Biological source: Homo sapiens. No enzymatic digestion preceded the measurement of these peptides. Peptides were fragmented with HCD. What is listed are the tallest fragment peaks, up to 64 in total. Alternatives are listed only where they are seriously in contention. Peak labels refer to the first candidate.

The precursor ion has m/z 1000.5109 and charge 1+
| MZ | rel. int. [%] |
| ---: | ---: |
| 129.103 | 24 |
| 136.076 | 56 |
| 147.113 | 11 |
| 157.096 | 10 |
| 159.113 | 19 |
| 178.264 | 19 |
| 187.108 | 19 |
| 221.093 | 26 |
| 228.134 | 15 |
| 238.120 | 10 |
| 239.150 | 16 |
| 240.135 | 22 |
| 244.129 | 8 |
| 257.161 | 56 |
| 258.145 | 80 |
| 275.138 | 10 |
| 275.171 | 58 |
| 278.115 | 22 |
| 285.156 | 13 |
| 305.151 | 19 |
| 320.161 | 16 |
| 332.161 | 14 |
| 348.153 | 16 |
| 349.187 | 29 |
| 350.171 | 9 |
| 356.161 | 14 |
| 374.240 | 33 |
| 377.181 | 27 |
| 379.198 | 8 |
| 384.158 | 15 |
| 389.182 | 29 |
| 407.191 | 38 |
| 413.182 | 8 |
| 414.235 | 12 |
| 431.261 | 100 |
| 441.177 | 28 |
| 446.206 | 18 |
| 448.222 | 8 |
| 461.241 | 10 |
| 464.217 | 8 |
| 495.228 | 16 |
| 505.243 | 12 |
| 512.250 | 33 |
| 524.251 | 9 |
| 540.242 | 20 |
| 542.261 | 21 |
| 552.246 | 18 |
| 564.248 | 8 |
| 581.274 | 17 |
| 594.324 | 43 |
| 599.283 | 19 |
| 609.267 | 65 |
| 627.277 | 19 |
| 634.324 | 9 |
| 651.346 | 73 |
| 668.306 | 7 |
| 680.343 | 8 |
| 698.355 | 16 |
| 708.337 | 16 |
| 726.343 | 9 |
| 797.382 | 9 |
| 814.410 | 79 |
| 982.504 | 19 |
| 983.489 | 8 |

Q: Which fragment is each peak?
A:
m/z 147.113: y1+ +K
m/z 275.171: y2+ +Q
m/z 374.240: y3+ +V
m/z 431.261: y4+ +G
m/z 594.324: y5+ +Y
m/z 651.346: y6+ +G
m/z 814.410: y7+ +Y
m/z 187.108: b2+ +SV
m/z 350.171: b3+ +Y
m/z 407.191: b4+ +G
m/z 627.277: b6+ +YG
m/z 726.343: b7+ +V
m/z 129.103: y1-H2O+
m/z 257.161: y2-H2O+
m/z 414.235: y4-NH3+
m/z 634.324: y6-NH3+
m/z 797.382: y7-NH3+
m/z 389.182: b4-H2O+
m/z 552.246: b5-H2O+
m/z 609.267: b6-H2O+
m/z 708.337: b7-H2O+
m/z 159.113: a2+
m/z 379.198: a4+
m/z 599.283: a6+
m/z 698.355: a7+
m/z 982.504: precursor-H2O+
m/z 983.489: precursor-NH3+
m/z 157.096: int GV
m/z 221.093: int YG
m/z 228.134: int VQ
m/z 278.115: int GYG
m/z 285.156: int GVQ
m/z 320.161: int VYG
m/z 377.181: int GYGV
m/z 384.158: int YGY
m/z 441.177: int YGYG
m/z 448.222: int YGVQ
m/z 136.076: imm(Y)

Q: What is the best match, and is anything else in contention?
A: SVYGYGVQK
Match probability: 99%
Also possible: none in contention

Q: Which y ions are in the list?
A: y1, y2, y3, y4, y5, y6 and y7.

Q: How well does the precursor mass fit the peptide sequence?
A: m/z calculated: 1000.5098. Resulting error: +1.1 ppm.